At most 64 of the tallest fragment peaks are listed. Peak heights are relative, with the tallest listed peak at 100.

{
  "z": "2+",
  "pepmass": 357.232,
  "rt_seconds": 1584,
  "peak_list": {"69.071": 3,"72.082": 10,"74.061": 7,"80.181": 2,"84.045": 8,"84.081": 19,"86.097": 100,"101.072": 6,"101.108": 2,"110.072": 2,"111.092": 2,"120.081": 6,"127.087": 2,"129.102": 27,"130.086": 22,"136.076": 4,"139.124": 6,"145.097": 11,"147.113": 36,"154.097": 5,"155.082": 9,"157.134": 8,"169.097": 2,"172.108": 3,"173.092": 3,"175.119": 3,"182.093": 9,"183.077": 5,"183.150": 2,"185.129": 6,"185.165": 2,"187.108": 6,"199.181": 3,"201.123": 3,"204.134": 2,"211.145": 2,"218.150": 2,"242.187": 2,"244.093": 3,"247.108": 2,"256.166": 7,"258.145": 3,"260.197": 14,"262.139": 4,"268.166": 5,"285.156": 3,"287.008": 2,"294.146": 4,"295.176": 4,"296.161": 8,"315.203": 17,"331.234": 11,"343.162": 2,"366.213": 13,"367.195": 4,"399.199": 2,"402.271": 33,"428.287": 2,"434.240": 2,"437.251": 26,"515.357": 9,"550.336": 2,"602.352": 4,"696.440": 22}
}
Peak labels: y1 (147.113); y2 (218.150); y3 (315.203); y4 (428.287); b2 (173.092); y1-H2O (129.102); y1-NH3 (130.086); y2-NH3 (201.123); b2-H2O (155.082); b3-H2O (268.166); a1 (74.061); a2 (145.097); imm K-NH3 (84.081); imm L/I (86.097); imm K (101.108)
Putative peptide: TAIIPAK [confident]
Mods: none; Matched intensity: 48%; Bond coverage: 5 of 6; Source protein: PQQ-binding-like beta-propeller repeat protein (FUT82_05460, A0A0B7GUK1); Residues: 299-305; Neutral mass: 712.449 Da

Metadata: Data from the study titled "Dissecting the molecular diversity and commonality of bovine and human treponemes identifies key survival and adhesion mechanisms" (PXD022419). Sample conditions: organism: Treponema phagedenis; material: cell pellet. Cleavage enzyme: trypsin. Spectra were acquired on Q Exactive.